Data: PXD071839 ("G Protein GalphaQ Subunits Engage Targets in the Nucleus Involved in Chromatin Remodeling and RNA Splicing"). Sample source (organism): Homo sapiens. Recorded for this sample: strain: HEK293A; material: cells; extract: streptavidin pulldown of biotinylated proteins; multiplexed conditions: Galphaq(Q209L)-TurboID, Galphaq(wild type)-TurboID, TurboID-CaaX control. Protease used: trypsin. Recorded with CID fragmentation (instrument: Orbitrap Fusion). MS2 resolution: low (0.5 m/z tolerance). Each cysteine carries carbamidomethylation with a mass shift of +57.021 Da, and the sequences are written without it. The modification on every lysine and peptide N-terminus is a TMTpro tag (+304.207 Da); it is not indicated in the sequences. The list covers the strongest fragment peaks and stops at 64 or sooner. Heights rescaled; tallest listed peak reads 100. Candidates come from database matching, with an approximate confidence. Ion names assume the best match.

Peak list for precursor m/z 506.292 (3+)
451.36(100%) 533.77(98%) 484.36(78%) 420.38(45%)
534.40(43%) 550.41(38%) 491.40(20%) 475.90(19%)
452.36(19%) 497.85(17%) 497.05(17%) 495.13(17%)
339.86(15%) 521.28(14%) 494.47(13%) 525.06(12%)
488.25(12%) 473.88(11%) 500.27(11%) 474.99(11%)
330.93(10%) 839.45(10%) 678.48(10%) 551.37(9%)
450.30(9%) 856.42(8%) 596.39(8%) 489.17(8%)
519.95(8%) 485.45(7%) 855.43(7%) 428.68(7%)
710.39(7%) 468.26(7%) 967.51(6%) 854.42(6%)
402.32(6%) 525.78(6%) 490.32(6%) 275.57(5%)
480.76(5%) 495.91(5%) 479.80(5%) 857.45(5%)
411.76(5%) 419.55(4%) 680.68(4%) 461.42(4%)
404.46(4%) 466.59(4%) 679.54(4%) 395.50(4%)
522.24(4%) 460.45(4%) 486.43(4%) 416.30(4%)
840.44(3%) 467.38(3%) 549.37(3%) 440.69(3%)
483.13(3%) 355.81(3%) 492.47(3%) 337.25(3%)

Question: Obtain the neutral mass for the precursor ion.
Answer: 1515.854 Da, i.e. (m/z − 1.00728) × 3.

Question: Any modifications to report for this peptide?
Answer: No.

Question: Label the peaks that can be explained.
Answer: 339.86 -> y3++, 404.46 -> y4++, 420.38 -> b4++, 451.36 -> y1, 452.36 -> y1 iso1, 461.42 -> y5++, 468.26 -> b1, 484.36 -> b5++, 500.27 -> precursor-H2O+++, 525.06 -> b6-H2O++ or y6++, 533.77 -> b6++, 550.41 -> y2, 551.37 -> y2 iso1, 596.39 -> b2, 678.48 -> y3, 679.54 -> y3 iso1, 710.39 -> b3, 839.45 -> b4, 840.44 -> b4 iso1, 967.51 -> b5

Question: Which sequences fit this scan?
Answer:
* YQNEQVK | 0.99